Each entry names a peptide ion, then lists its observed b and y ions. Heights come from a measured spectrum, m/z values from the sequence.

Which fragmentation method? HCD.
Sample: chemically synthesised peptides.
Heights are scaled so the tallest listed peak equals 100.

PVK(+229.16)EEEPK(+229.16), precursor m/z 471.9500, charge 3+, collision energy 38
[197.128, 14] b(2)
[237.168, 17] y(2)^2
[277.697, 32] b(3)^2
[342.218, 18] b(4)^2
[376.276, 28] y(1)
[406.739, 10] b(5)^2
[471.261, 6] b(6)^2
[473.328, 100] y(2)
[554.386, 6] b(3)
[602.371, 11] y(3)
[609.361, 41] y(6)^2
[658.895, 15] y(7)^2
[683.429, 3] b(4)
[731.414, 6] y(4)
[812.472, 3] b(5)
[860.456, 3] y(5)
[941.514, 2] b(6)

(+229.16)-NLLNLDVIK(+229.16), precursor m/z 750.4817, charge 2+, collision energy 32
[344.213, 53] b(1)
[376.276, 100] y(1)
[457.297, 67] b(2)
[489.360, 43] y(2)
[570.381, 59] b(3)
[588.428, 94] y(3)
[684.424, 45] b(4)
[703.455, 47] y(4)
[797.508, 35] b(5)
[816.539, 29] y(5)
[912.535, 96] b(6)
[930.582, 69] y(6)
[1011.604, 46] b(7)
[1043.666, 50] y(7)
[1124.688, 36] b(8)
[1156.750, 26] y(8)

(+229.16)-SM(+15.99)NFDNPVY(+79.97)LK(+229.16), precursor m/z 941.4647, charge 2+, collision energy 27
[317.202, 11] b(1)
[376.276, 60] y(1)
[464.238, 11] b(2)
[489.360, 30] y(2)
[578.281, 9] b(3)
[725.349, 8] b(4)
[732.389, 21] y(3)
[840.376, 100] b(5)
[928.511, 58] y(5)
[954.419, 46] b(6)
[1042.554, 93] y(6)
[1150.540, 16] b(8)
[1157.581, 10] y(7)
[1393.570, 12] b(9)
[1506.654, 20] b(10)

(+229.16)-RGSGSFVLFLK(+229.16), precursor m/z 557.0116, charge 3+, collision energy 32
[245.184, 1] y(2)^2
[318.718, 5] y(3)^2
[337.693, 4] b(5)^2
[376.276, 57] y(1)
[411.227, 30] b(6)^2
[460.761, 86] b(7)^2
[489.360, 75] y(2)
[517.303, 100] b(8)^2
[590.837, 43] b(9)^2
[636.428, 80] y(3)
[647.379, 12] b(10)^2
[674.378, 2] b(5)
[749.512, 40] y(4)
[821.447, 20] b(6)
[848.581, 4] y(5)
[920.515, 29] b(7)
[1033.599, 18] b(8)
[1180.668, 4] b(9)

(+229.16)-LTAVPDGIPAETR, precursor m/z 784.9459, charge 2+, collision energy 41
[175.119, 40] y(1)
[276.167, 34] y(2)
[343.254, 40] b(1)
[405.209, 3] y(3)
[444.302, 52] b(2)
[476.246, 2] y(4)
[515.339, 86] b(3)
[573.299, 30] y(5)
[614.407, 50] b(4)
[686.383, 3] y(6)
[743.405, 100] y(7)
[826.487, 11] b(6)
[858.432, 4] y(8)
[883.509, 14] b(7)
[955.484, 28] y(9)
[996.593, 4] b(8)
[1054.553, 5] y(10)
[1125.590, 5] y(11)
[1226.638, 9] y(12)
[1394.773, 2] b(12)